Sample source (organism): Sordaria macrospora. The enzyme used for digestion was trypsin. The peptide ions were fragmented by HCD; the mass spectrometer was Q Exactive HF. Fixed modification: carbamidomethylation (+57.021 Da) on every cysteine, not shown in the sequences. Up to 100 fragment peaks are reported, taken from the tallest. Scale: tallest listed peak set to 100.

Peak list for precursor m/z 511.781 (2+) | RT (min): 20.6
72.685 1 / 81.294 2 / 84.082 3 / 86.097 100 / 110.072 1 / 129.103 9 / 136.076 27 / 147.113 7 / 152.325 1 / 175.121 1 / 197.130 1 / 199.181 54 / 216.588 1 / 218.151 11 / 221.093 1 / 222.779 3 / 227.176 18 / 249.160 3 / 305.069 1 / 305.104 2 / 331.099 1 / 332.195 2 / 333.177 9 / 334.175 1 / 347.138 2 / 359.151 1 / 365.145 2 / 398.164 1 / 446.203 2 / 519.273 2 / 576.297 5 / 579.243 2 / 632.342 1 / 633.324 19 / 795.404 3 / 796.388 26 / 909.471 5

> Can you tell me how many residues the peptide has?
10 residues.

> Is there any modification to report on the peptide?
Yes. Modification(s): deamidation on N8.

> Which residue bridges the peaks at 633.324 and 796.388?
Measured gap 163.064 versus residue mass 163.063: a match to tyrosine (Y).

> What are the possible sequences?
ILYGGSVN[Deamidated]AK, very strong, 98%

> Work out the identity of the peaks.
84.082: imm(K-17) | 86.097: imm(L/I) | 129.103: y1-18 | 136.076: imm(Y) | 147.113: y1 | 199.181: a2 | 218.151: y2 | 221.093: internal YG | 227.176: b2 | 333.177: y3 | 334.175: internal LYG | 365.145: internal YGGS | 519.273: y5 | 576.297: y6 | 633.324: y7 | 796.388: y8 | 909.471: y9